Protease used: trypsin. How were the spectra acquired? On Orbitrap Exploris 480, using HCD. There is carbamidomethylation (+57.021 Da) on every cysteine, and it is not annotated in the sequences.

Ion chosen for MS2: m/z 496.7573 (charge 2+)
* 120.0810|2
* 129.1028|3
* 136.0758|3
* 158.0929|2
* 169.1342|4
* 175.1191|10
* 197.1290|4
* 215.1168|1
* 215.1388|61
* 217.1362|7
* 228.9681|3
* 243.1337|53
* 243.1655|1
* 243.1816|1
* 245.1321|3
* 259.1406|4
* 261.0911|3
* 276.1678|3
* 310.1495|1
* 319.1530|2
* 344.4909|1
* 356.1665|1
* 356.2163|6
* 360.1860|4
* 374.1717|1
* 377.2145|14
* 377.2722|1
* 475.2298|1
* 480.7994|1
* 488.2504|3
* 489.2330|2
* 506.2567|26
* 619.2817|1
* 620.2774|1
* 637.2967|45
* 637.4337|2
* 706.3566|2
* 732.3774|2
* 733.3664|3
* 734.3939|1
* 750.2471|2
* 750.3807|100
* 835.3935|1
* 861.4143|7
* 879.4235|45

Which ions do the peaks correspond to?
- 175.1191: y1 +R
- 276.1678: y2 +T
- 377.2145: y3 +T
- 506.2567: y4 +E
- 637.2967: y5 +M
- 319.1530: y5^2+
- 750.3807: y6 +L
- 879.4235: y7 +E
- 243.1337: b2 +IE
- 356.2163: b3 +L
- 158.0929: y1-NH3
- 259.1406: y2-NH3
- 360.1860: y3-NH3
- 489.2330: y4-NH3
- 619.2817: y5-H2O
- 310.1495: y5-H2O^2+
- 732.3774: y6-H2O
- 861.4143: y7-H2O
- 215.1388: a2
- 217.1362: LM-CO internal
- 245.1321: LM internal
- 261.0911: ME internal
- 356.1665: ELM-H2O internal
- 374.1717: ELM internal

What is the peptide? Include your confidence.
* IELMETTR: 99%

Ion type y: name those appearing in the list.
y1, y2, y3, y4, y5, y6 and y7.

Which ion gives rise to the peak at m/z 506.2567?
m/z 506.2567 is assigned as y4, that is, the last 4 residues (ETTR), charge 1+.

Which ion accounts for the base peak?
The ion observed at m/z 750.3807 is y6. It represents the last 6 residues (LMETTR), charge 1+.